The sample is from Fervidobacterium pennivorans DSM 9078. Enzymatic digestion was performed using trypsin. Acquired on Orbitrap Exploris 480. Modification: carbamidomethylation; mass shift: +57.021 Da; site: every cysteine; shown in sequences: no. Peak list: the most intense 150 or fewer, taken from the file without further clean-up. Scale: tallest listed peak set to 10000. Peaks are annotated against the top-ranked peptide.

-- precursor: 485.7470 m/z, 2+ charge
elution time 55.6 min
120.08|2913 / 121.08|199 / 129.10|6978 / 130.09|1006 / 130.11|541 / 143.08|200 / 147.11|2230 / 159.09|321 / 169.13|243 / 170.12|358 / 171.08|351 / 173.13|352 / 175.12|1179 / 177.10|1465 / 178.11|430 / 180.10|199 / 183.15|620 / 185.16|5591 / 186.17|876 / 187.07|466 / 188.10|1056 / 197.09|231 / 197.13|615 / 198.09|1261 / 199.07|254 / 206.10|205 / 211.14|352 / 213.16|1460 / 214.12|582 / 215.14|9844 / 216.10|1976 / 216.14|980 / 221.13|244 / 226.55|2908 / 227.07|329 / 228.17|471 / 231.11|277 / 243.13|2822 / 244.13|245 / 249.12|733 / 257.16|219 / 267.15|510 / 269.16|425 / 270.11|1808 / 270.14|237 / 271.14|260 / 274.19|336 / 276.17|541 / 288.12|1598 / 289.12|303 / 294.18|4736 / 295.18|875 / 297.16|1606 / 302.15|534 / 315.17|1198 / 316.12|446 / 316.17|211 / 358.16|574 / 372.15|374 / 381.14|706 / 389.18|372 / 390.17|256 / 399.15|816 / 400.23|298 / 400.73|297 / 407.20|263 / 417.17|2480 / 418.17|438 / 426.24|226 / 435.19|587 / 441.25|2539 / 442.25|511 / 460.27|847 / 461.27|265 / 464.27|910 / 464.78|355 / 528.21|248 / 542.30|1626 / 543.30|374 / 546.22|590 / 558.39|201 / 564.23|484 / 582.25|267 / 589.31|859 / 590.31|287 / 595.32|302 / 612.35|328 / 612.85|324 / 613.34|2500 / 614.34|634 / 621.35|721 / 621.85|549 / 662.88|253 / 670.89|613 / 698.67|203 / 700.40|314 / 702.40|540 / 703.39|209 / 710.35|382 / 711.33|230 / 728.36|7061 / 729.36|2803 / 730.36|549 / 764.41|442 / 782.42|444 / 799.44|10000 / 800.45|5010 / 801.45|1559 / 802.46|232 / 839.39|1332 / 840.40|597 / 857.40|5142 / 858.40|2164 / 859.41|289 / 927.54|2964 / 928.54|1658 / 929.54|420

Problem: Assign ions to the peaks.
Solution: 147.11 y1; 294.18 y2; 441.25 y3; 542.30 y4; 613.34 y5; 728.36 y6; 857.40 y7; 243.13 b2; 358.16 b3; 129.10 y1-H2O; 130.09 y1-NH3; 276.17 y2-H2O; 595.32 y5-H2O; 710.35 y6-H2O; 839.39 y7-H2O; 215.14 a2; 270.11 DAT-H2O internal; 288.12 DAT internal; 316.12 EDA internal; 435.19 DATF internal; 120.08 imm F; 121.08 imm F+i; 130.11 y1-H2O+i; 216.14 a2+i; 289.12 DAT internal+i; 295.18 y2+i; 442.25 y3+i; 543.30 y4+i; 614.34 y5+i; 729.36 y6+i; 730.36 y6+2i; 840.40 y7-H2O+i; 858.40 y7+i; 859.41 y7+2i

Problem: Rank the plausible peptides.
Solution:
1) LEDATFFK (very high, 99%)

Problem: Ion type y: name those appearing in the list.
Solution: y1, y2, y3, y4, y5, y6 and y7.

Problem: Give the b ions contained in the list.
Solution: b2 and b3.